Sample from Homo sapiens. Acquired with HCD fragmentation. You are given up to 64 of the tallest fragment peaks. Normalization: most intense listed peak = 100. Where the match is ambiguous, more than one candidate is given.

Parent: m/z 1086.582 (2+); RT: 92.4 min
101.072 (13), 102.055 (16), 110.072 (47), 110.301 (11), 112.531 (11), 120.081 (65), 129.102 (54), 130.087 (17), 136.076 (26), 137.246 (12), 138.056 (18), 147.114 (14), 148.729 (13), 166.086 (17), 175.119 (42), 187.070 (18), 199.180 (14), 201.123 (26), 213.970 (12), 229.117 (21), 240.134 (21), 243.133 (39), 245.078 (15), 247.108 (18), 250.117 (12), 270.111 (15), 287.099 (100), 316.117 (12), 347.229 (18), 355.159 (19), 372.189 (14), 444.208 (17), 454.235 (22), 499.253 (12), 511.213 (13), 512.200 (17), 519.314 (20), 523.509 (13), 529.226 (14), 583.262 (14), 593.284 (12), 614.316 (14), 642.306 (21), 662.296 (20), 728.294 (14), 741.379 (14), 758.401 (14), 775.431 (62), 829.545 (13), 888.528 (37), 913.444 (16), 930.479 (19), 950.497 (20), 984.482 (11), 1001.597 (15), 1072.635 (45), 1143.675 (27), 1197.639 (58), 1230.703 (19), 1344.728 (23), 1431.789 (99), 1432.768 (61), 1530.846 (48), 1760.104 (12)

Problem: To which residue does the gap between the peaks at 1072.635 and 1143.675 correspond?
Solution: The spacing of 71.040 matches alanine (A), whose residue mass is 71.037.

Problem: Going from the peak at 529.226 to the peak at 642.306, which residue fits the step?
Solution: The observed gap, 113.080, agrees with the residue mass of leucine or isoleucine (L/I), 113.084.

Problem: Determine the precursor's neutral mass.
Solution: Take the m/z, subtract 1.00728, multiply what remains by 2, and you get 2171.149 Da.

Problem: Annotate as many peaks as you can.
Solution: 147.114 y1 +K; 347.229 y3 +TV; 519.314 y5 +AT; 775.431 y7 +QQ; 1001.597 y9 +LI; 1072.635 y10 +A; 1143.675 y11 +A; 1230.703 y12 +S; 1431.789 y14 +SN; 1530.846 y15 +V; 287.099 b3 +GND; 529.226 b5 +IE; 642.306 b6 +L; 741.379 b7 +V; 129.102 y1-H2O; 130.087 y1-NH3; 758.401 y7-NH3; 511.213 b5-H2O; 512.200 b5-NH3; 614.316 a6; 201.123 TV internal; 229.117 DI internal; 243.133 IE internal; 101.072 imm(Q); 102.055 imm(E)

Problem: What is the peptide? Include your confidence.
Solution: GNDIELVSNSAALIQQATTVK
Certainty: 0.99
Other contenders: n/a

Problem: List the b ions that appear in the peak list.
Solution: b3, b5, b6 and b7.

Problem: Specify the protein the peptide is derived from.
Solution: Large ribosomal subunit protein uL6 (RPL9, P32969), residues 148 to 168.